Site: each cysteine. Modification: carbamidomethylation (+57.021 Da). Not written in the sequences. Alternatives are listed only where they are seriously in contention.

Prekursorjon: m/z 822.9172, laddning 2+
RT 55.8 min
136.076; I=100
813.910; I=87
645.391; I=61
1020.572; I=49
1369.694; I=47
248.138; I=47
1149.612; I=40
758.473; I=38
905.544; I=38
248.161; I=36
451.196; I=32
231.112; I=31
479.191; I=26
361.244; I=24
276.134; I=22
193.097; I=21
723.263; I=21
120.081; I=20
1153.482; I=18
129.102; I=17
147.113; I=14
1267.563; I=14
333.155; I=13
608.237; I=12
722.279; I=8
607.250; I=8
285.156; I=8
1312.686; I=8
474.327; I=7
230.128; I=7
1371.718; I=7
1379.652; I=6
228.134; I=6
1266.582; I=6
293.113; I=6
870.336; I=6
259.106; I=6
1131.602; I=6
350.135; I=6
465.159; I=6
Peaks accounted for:
147.11,y1
248.16,y2
361.24,y3
474.33,y4
645.39,y6
758.47,y7
905.54,y8
1020.57,y9
1149.61,y10
1312.69,y11
1369.69,y12
276.13,b2
333.16,b3
129.10,y1-H2O
1131.60,y10-H2O
259.11,b2-NH3
479.19,b4-NH3
607.25,b5-H2O
608.24,b5-NH3
722.28,b6-H2O
723.26,b6-NH3
870.34,b7-NH3
1153.48,b10-H2O
1266.58,b11-H2O
1267.56,b11-NH3
1379.65,b12-H2O
248.14,a2
813.91,parent-H2O++
228.13,internal NL
285.16,internal LGN
293.11,internal YE
350.14,internal GYE
465.16,internal GYED
120.08,imm F
136.08,imm Y
Best candidate: QFGYEDFLGNLITK
Probability: 99%
Formula: C77H113N17O23
Mass error: +0.2 ppm
Share of listed intensity explained: 89%
Cleavages seen: 11 of 13
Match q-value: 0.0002
Order not shown by the fragments: Q1-F2, G9-N10

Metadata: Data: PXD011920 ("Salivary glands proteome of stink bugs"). Sample details: material: salivary glands (mature females); extract: soluble protein, trypsin digest. Proteins were proteolysed with trypsin. Instrument used: Q Exactive Plus.